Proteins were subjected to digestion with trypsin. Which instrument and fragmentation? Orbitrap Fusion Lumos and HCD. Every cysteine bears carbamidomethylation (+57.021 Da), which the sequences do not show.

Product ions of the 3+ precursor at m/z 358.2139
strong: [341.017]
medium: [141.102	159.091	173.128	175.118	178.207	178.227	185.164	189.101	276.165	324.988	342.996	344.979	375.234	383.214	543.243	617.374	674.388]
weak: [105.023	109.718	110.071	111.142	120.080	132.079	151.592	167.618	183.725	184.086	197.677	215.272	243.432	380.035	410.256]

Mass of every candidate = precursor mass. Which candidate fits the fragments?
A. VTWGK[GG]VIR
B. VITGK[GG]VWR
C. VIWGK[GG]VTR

Candidate C. Matches among the b and y ions: 1 for A, 1 for B and 5 for C.

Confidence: 0.99
Fragment assignments:
ion	m/z
y1	175.12
y2	276.17
y3	375.23
y4	617.37
y5	674.39
a2	185.16
immonium W	159.09